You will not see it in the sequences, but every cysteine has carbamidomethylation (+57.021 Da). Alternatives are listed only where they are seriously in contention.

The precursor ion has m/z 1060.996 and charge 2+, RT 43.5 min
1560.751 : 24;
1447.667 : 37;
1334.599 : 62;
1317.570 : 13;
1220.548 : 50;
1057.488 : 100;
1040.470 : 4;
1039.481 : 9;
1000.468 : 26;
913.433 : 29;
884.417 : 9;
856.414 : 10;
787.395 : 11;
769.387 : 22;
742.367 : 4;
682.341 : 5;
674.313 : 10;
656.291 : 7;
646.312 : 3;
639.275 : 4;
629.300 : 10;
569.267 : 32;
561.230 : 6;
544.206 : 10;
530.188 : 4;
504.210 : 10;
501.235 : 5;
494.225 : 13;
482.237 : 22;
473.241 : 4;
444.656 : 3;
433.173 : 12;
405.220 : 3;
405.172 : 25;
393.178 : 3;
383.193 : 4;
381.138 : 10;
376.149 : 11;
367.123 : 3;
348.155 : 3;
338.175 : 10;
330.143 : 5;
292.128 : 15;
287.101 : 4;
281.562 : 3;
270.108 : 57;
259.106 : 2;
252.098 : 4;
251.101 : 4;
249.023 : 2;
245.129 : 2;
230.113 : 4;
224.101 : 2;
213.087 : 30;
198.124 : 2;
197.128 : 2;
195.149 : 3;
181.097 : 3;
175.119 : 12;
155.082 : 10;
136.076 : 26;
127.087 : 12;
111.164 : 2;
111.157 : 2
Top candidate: GPDYQLLNYGSGSSLSGSYR
Certainty: 0.99
Formula: C92H137N25O33
Calculated monoisotopic mass: 2119.9811 Da
Bond coverage: 16 of 19
Protein match: Homeobox protein Hox-B5 (HOXB5, P09067)
Protein's organism: Homo sapiens
Precursor neutral mass: 2119.977 Da
Order taken from the database: G1-P2, G17-Y19
Peak labels: a2 (127.09), Imm-Y (136.08), b2 (155.08), y1 (175.12), internal PD (213.09), internal SY (251.10), b3-18 (252.10), b3 (270.11), internal YQ (292.13), internal PDY (376.15), b4 (433.17), y4 (482.24), internal PDYQ (504.21), b5-17 (544.21), b5 (561.23), y5 (569.27), b6 (674.31), y6 (682.34), y7 (769.39), b7 (787.40), y8 (856.41), b8-17 (884.42), y9 (913.43), y10 (1000.47), y11-18 (1039.48), y11-17 (1040.47), y11 (1057.49), y12 (1220.55), y13-17 (1317.57), y13 (1334.60), y14 (1447.67), y15 (1560.75)

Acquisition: Taxonomy: Homo sapiens. Fragmentation by HCD.